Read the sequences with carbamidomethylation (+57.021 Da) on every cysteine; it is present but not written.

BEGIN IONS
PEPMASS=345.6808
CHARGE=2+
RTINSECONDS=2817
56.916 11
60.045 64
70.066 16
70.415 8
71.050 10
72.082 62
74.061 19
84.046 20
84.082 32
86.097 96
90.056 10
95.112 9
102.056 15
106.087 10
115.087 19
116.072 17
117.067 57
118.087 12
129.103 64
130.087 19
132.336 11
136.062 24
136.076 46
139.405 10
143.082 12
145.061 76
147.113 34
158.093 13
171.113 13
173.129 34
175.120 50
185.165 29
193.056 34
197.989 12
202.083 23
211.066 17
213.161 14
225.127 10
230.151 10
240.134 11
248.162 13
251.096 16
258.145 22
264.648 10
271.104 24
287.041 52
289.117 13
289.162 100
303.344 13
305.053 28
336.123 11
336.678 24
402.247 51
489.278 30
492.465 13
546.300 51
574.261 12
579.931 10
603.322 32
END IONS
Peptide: SGGSIGGR
Confidence in the match: almost certain, 99%
Close rivals: none
Formula: C26H47N11O11; Calculated monoisotopic mass: 689.3457 Da; Precursor mass error: +2.0 ppm; Matched intensity: 48%; Bond coverage: 6 of 7; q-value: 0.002; Source protein: Keratin, type II cytoskeletal 1 (KRT1, P04264); Precursor neutral mass: 689.347 Da; Cleavage: one end was not made by the enzyme
Peak identities:
mz,ion
60.05,a_1
86.10,imm L/I
117.07,a_2
145.06,b_2
158.09,y_1-NH3
171.11,internal IG
175.12,y_1
202.08,b_3
240.13,internal GSI-H2O
258.15,internal GSI
264.65,y_6-H2O 2+
271.10,b_4-H2O
289.12,b_4
289.16,y_3
336.68,p-H2O 2+
402.25,y_4
489.28,y_5
546.30,y_6
603.32,y_7

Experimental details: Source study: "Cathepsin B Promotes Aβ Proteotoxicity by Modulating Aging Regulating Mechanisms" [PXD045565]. Species: Caenorhabditis elegans. The study asks how the cathepsin B CPR-6 affects amyloid-beta and polyQ proteotoxicity in C. elegans. Active cathepsins in worm protein extracts (L4 larvae and day 5 adults) were labelled with an activity-based probe, immunoprecipitated and identified by LC-MS/MS from gel bands. Protease for the digest: trypsin. Instrument used: Q Exactive. Fragmentation used: HCD.